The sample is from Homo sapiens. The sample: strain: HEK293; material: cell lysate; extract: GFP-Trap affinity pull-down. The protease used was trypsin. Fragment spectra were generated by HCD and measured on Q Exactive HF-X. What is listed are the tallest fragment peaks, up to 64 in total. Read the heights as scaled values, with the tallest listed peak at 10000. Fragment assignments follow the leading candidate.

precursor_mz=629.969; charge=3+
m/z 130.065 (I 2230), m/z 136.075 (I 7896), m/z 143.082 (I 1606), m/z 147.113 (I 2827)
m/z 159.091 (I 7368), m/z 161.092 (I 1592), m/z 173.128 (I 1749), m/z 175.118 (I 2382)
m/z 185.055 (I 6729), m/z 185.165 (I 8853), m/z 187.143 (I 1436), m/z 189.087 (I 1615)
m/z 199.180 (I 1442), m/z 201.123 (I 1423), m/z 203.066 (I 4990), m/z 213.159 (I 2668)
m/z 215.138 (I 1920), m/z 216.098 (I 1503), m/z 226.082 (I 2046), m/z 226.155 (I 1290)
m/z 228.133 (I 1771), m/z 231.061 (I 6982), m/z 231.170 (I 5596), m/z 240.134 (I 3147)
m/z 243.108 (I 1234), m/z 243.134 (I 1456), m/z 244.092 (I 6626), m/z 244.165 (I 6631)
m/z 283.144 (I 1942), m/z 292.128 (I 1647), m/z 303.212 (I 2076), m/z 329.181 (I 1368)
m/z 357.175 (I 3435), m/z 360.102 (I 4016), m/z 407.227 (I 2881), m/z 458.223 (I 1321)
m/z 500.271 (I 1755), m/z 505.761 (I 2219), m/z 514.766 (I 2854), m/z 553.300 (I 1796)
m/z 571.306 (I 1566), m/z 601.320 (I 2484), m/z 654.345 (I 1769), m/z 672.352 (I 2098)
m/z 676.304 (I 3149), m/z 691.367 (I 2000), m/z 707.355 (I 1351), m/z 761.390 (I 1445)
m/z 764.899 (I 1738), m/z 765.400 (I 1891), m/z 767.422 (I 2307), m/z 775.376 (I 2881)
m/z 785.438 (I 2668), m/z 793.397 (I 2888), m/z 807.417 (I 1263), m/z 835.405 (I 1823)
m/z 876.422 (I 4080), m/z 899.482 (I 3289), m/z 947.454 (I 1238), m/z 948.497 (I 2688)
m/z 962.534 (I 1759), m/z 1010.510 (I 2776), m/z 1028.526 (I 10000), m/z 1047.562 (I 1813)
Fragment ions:
| m/z | ion |
|---|---|
| 147.11 | y1 |
| 244.17 | y2 |
| 407.23 | y3 |
| 691.37 | y10²⁺ |
| 764.90 | y11²⁺ |
| 231.06 | b2 |
| 360.10 | b3 |
| 226.16 | y2-H2O |
| 601.32 | y9-NH3²⁺ |
| 203.07 | a2 |
| 136.08 | imm(Y) |
| 159.09 | imm(W) |
| 765.40 | y11²⁺+i |
Candidates, best first:
1) DDEFYQQWQLKYPK	99%
Elemental formula: C89H122N20O26
Calculated monoisotopic mass: 1886.8839 Da
Explained intensity: 29%
Bonds covered: 6 of 13
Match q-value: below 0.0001
Protein match: Alpha-ketoglutarate-dependent dioxygenase FTO (FTO, Q9C0B1)
Position in protein: 35-48
Precursor neutral mass: 1886.885 Da
Residues whose order the peaks leave open: Y5-K11